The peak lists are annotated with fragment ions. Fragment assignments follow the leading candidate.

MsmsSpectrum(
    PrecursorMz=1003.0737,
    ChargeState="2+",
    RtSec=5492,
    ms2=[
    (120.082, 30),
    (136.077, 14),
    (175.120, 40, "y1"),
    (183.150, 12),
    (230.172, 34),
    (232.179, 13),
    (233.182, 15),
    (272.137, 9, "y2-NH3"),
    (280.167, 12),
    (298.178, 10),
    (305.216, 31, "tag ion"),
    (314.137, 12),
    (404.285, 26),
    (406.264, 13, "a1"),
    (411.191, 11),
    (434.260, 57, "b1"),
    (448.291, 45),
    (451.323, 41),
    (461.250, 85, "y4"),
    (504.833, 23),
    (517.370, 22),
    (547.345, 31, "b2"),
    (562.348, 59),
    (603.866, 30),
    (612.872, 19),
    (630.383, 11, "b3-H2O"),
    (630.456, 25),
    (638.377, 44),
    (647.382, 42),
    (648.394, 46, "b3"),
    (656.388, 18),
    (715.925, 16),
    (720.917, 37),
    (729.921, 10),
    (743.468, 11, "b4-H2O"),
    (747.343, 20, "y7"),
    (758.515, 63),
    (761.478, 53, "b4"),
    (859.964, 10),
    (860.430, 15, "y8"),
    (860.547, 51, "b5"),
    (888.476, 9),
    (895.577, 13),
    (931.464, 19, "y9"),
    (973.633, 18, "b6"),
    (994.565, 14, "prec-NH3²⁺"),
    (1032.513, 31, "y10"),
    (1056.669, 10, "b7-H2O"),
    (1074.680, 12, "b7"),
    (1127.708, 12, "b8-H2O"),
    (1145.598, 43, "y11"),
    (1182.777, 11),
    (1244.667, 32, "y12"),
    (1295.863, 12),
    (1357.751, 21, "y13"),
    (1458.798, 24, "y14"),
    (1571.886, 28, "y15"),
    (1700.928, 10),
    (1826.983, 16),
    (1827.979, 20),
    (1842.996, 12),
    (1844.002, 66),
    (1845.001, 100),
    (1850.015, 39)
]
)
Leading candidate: (tmtpro)-ELTLVLTAIGNDTANR (0.99)
Formula: C80[13C]7H150N22[15N]2O29
Precursor error: +7.6 ppm
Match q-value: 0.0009
Protein match: Arf-GAP with GTPase, ANK repeat and PH domain-containing protein 2 (Agap2, Q3UHD9)
Species: Mus musculus
Neutral mass: 2004.133 Da
Stretches of unproven order: G10-D12, T13-N15

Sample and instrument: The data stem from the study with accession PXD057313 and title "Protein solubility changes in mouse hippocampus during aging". The sample is from Mus musculus. enzyme=trypsin. The instrument was Orbitrap Exploris 480, and the fragmentation method was HCD.